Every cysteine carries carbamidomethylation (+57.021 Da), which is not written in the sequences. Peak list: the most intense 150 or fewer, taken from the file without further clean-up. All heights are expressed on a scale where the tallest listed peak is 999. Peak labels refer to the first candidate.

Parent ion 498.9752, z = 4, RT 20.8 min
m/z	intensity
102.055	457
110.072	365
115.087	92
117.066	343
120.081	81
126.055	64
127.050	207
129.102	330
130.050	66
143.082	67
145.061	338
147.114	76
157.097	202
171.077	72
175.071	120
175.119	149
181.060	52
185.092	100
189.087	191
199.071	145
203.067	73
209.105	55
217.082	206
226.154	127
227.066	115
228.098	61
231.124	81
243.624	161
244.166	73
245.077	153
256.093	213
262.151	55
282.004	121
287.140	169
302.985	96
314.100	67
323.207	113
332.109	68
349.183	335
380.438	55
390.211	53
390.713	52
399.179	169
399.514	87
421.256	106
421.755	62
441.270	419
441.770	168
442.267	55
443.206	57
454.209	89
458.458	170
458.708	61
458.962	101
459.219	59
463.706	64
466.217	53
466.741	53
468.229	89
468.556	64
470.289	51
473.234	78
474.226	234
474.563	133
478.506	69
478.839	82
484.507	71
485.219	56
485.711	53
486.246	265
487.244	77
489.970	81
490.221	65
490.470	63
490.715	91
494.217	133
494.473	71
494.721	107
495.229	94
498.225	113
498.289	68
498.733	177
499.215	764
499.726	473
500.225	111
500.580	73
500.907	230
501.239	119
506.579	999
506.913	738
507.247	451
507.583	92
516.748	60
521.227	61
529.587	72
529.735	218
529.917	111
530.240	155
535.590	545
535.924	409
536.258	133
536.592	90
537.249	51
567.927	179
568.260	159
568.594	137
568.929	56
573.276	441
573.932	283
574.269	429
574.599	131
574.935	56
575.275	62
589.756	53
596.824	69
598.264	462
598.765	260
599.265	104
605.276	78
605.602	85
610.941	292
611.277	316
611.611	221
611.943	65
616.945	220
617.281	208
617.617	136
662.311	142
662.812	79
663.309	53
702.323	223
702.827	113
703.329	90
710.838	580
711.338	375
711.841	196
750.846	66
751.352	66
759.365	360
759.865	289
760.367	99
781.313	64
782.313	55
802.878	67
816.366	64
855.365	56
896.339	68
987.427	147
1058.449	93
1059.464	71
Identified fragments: 175.119 y1 +R, 262.151 y2 +S, 349.183 y3 +S, 486.246 y4 +H, 243.624 y4^2, 573.276 y5 +S, 287.140 y5^2, 702.323 y6 +E, 816.366 y7 +N, 987.427 y9 +GN, 494.217 y9^2, 529.735 y10^2 +A, 598.264 y11^2 +H, 399.179 y11^3, 662.311 y12^2 +K, 710.838 y13^2 +P, 474.226 y13^3, 759.365 y14^2 +P, 506.579 y14^3, 802.878 y15^2 +S, 535.590 y15^3, 573.932 y16^3 +D, 616.945 y17^3 +E, 145.061 b2 +GS, 468.229 y4-H2O, 521.227 y10-NH3^2, 589.756 y11-NH3^2, 750.846 y14-NH3^2, 127.050 b2-H2O, 256.093 b3-H2O, 117.066 a2, 494.473 parent-H2O^4, 157.097 int(SP-CO), 175.071 int(SS), 185.092 int(SP), 189.087 int(SE-CO), 199.071 int(SE-H2O), 203.067 int(DS), 209.105 int(HA), 217.082 int(SE), 226.154 int(PK), 227.066 int(ED-H2O), 245.077 int(ED), 314.100 int(SED-H2O), 323.207 int(PPK), 332.109 int(SED), 102.055 Imm-E, 110.072 Imm-H, 399.514 y11^3 iso1, 474.563 y13^3 iso1, 494.721 parent-H2O^4 iso1, 506.913 y14^3 iso1, 507.247 y14^3 iso2, 507.583 y14^3 iso3, 530.240 y10^2 iso1, 535.924 y15^3 iso1, 536.258 y15^3 iso2, 536.592 y15^3 iso3, 574.269 y16^3 iso1, 574.599 y16^3 iso2, 574.935 y16^3 iso3, 598.765 y11^2 iso1, 599.265 y11^2 iso2, 617.281 y17^3 iso1, 617.617 y17^3 iso2, 662.812 y12^2 iso1, 663.309 y12^2 iso2, 703.329 y6 iso1, 711.338 y13^2 iso1, 711.841 y13^2 iso2, 751.352 y14-NH3^2 iso1, 759.865 y14^2 iso1, 760.367 y14^2 iso2
Possible sequences: {"GSEDSPPKHAGNNESHSSR": "almost certain"}
Calculated monoisotopic mass: 1991.8682 Da | Mass error: +1.8 ppm | Explained intensity: 64% | Protein: Phosphatidylserine synthase 1 (PTDSS1, P48651) | Position in protein: 438-456 | Precursor neutral mass: 1991.872 Da | Order not shown by the fragments: G1-S2, G11-N12

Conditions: The sample originates from Homo sapiens. The sample: strain: HCC1937; material: cells; extract: HLA class I bound peptides (immunoprecipitation); method: Q Exactive. Fragmentation was carried out by HCD.